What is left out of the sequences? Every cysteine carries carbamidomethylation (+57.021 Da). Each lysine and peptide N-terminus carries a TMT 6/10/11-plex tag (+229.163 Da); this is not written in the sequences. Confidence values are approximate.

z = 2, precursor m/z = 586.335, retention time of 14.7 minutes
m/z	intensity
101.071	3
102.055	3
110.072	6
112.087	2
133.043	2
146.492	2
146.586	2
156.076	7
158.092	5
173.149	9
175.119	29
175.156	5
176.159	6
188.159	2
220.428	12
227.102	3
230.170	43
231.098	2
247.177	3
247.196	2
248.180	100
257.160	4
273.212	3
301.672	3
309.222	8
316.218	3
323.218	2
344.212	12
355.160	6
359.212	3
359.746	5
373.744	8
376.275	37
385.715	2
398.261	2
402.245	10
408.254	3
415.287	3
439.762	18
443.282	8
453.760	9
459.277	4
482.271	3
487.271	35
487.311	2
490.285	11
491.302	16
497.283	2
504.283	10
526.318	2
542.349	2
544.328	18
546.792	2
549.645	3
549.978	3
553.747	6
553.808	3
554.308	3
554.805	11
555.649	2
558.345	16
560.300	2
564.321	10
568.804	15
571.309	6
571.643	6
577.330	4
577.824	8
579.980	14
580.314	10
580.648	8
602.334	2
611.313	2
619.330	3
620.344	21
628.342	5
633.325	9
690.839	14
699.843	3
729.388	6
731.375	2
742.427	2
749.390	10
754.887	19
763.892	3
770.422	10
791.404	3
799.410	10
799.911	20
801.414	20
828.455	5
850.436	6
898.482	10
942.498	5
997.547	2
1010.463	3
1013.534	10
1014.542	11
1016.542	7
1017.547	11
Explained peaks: 175.119 is y1 | 402.245 is y3 | 628.342 is y5 | 729.388 is y6 | 828.455 is y7 | 344.212 is b1 | 443.282 is b2 | 544.328 is b3 | 770.422 is b5 | 898.482 is b6 | 997.547 is b7 | 158.092 is y1-NH3 | 257.160 is y2-NH3 | 611.313 is y5-NH3 | 526.318 is b3-H2O | 316.218 is a1 | 415.287 is a2 | 742.427 is a5 | 577.330 is p-H2O++ | 577.824 is p-NH3++ | 101.071 is Q immonium | 102.055 is E immonium | 112.087 is R-NH3 immonium | 230.170 is whole tag
Likeliest peptide: NVTPEQVR
Confidence: 99%
Runners-up: -
PTMs: only the fixed ones
Theoretical neutral mass: 1170.6560 Da
Bonds covered: 6 of 7
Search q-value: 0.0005
Precursor neutral mass: 1170.655 Da
Order not fixed by the main ion series: P4-E5

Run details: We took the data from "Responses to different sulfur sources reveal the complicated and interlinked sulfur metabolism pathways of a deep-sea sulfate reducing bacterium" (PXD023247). Sample: Oceanidesulfovibrio marinus. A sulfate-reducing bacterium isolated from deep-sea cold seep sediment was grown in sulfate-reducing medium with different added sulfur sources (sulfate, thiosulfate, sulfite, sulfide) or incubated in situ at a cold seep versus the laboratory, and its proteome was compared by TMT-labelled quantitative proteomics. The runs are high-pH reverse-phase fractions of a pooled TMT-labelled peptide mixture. Recorded for this sample: run type: fraction series; strain: CS1; material: cells. Digestion: trypsin. The measurements used Q Exactive Plus as the mass spectrometer and HCD for fragmentation.